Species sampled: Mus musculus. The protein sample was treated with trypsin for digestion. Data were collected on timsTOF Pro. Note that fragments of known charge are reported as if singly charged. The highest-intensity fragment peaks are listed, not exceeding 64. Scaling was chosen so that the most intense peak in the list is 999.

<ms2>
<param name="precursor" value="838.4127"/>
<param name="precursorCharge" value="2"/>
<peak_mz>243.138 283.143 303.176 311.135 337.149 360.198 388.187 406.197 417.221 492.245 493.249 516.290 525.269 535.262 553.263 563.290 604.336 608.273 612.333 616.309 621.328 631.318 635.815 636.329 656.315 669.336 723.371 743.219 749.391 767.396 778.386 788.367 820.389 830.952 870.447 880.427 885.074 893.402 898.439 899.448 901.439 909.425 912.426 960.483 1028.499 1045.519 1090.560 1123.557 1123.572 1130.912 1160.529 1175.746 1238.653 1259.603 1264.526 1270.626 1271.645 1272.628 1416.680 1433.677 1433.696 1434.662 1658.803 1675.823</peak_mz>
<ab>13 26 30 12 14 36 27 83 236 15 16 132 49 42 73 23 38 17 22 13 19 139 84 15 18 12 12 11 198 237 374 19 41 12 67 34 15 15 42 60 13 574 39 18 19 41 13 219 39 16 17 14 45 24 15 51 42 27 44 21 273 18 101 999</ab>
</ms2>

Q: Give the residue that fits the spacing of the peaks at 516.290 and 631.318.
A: The difference is 115.028, which corresponds to aspartate (D), residue mass 115.027.

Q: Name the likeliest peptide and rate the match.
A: ELYFK[hydroxyisobutyryl]MFDVGGQR, 90%

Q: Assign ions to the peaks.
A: b2 at 243.138, y2 at 303.176, y3 at 360.198, b3-H2O at 388.187, b3 at 406.197, y4 at 417.221, int. FK[hydroxyisobutyryl]M at 493.249, y5 at 516.290, a4 at 525.269, b4-H2O at 535.262, b4 at 553.263, int. K[hydroxyisobutyryl]MFD at 608.273, y6 at 631.318, y10++ at 635.815, int. YFK[hydroxyisobutyryl]M at 656.315, b5-H2O at 749.391, b5 at 767.396, y7 at 778.386, a6 at 870.447, b6-H2O at 880.427, b6 at 898.439, y8 at 909.425, b7 at 1045.519, y9 at 1123.557, b8 at 1160.529, b9 at 1259.603, y10 at 1270.626, y11-NH3 at 1416.680, y11 at 1433.696, parent at 1675.823